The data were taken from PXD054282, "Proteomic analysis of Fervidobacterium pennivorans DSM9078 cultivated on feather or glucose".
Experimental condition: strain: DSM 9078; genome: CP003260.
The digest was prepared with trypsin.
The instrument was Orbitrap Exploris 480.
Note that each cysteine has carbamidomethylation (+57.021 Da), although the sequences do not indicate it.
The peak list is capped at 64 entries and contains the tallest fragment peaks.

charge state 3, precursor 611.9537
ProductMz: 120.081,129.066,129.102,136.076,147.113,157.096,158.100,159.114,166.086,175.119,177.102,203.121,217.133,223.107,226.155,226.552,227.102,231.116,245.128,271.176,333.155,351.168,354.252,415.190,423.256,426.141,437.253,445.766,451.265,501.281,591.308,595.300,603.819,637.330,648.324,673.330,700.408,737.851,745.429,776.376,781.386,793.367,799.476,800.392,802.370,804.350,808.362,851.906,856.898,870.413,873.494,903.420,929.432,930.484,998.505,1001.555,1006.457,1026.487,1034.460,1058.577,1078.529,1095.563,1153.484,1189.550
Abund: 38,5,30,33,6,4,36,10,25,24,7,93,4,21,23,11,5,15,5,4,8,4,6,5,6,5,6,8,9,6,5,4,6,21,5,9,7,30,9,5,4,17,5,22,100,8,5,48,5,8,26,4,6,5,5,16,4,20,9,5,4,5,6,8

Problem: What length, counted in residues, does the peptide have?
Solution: Number of residues: 14.

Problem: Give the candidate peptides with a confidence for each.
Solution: MVEERYPEYGEYIR (99%)

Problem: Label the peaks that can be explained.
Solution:
- y12++, 802.370
- a2, 203.121
- y13++, 851.906
- Imm-Y, 136.076
- y11++, 737.851
- y1, 175.119
- y6, 800.392
- y5, 637.330
- y8, 1026.487
- y12-H2O++, 793.367
- b2, 231.116
- y10++, 673.330
- y3, 451.265
- b8, 1034.460
- y9, 1189.550
- y7, 929.432
- int PE, 227.102
- int EER, 415.190
- b6, 808.362
- y2-NH3, 271.176

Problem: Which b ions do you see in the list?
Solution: b2, b6 and b8.

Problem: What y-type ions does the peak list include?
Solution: y1, y3, y5, y6, y7, y8, y9, y10, y11, y12 and y13.

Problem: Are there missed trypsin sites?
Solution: The chain stayed uncut after R5, which makes 1.

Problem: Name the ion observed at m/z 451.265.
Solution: What appears at m/z 451.265 is y3, namely the last 3 residues (YIR), charge 1+.